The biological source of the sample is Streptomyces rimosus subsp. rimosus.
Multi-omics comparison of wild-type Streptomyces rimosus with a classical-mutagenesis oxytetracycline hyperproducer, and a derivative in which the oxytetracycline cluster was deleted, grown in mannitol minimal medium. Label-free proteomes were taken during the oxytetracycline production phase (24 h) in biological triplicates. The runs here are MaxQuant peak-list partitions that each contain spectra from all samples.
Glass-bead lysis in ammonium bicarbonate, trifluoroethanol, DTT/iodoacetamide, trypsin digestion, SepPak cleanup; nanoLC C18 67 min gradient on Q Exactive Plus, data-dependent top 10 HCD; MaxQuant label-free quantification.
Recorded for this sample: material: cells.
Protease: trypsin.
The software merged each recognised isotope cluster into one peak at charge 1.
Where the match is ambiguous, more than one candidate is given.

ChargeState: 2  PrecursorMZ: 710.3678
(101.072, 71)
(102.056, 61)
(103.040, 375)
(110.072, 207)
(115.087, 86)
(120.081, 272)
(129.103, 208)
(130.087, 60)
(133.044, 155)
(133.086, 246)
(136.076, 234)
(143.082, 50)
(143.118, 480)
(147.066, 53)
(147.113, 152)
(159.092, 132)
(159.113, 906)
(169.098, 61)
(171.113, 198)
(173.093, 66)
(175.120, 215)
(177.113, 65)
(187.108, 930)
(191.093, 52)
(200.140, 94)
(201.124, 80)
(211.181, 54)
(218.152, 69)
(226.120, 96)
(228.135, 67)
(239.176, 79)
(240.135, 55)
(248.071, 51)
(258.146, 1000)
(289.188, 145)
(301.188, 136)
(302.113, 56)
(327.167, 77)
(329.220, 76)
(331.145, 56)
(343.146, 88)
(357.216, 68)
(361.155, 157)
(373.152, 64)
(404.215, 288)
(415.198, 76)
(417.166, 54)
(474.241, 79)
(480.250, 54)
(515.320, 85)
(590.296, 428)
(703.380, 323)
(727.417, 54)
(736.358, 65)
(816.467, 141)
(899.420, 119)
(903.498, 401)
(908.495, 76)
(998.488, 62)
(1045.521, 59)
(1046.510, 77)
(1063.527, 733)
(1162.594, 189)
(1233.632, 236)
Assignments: 147.11 -> y1 +K, 218.15 -> y2 +A, 289.19 -> y3 +A, 404.22 -> y4 +D, 590.30 -> y5 +W, 703.38 -> y6 +L, 816.47 -> y7 +L, 903.50 -> y8 +S, 1063.53 -> y9 +C(+57.02), 1162.59 -> y10 +V, 1233.63 -> y11 +A, 187.11 -> b2 +SV, 258.15 -> b3 +A, 357.22 -> b4 +V, 129.10 -> y1-H2O, 130.09 -> y1-NH3, 200.14 -> y2-H2O, 201.12 -> y2-NH3, 1045.52 -> y9-H2O, 1046.51 -> y9-NH3, 169.10 -> b2-H2O, 240.14 -> b3-H2O, 159.11 -> a2, 329.22 -> a4, 115.09 -> AA-CO internal, 143.08 -> AA internal, 143.12 -> VA-CO internal, 171.11 -> VA internal, 248.07 -> C(+57.02)S internal, 302.11 -> WD internal, 331.15 -> AVC(+57.02) internal, 343.15 -> C(+57.02)SL-H2O internal, 361.16 -> C(+57.02)SL internal, 373.15 -> WDA internal, 415.20 -> LWD internal, 474.24 -> C(+57.02)SLL internal, 133.04 -> immonium C(cam), 159.09 -> immonium W
Best match: SVAVC(+57.02)SLLWDAAK - 99%
Modifications: carbamidomethylation on C5
Molecular formula: C63H102N16O19S
Theoretical neutral mass: 1418.7228 Da
Explained intensity: 74%
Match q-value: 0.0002
Source protein: Uncharacterized protein (SRIMR7_34665, A0ABY3ZAV5)
Position in protein: 2-14
Species: Streptomyces rimosus
Observed mass: 1418.721 Da